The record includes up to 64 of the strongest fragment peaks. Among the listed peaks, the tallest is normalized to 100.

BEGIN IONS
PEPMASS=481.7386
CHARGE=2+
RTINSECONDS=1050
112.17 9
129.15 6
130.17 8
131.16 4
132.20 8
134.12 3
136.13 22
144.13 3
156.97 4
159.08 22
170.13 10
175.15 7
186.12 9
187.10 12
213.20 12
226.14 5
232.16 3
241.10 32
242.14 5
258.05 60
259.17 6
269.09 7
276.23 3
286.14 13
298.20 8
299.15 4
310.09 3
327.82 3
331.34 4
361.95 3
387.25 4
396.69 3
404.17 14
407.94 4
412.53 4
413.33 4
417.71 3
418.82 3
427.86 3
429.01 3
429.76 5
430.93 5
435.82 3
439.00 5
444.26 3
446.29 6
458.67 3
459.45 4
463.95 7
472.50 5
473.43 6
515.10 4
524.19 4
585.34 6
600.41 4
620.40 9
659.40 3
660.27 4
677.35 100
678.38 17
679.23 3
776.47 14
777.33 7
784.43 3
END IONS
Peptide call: WVGSEQTR [near certain, 99%]
Molecular formula: C41H63N13O14
Precursor mass error: +0.9 ppm
Stretches of unproven order: S4-E5
Assigned peaks:
  175.15 y1
  258.05 a2
  276.23 y2
  286.14 b2
  387.25 y3-NH3
  404.17 y3
  620.40 y5
  660.27 y6-NH3
  677.35 y6
  678.38 y6 13C
  776.47 y7
  777.33 y7 13C

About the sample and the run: Sample from Methylorubrum extorquens PA1. Experimental condition: strain: PA1; material: bacterial cells. Digestion enzyme: trypsin. Fragmentation was carried out by HCD, with Orbitrap Fusion as the instrument. Fragment masses are of low resolution, good to about 0.5 m/z.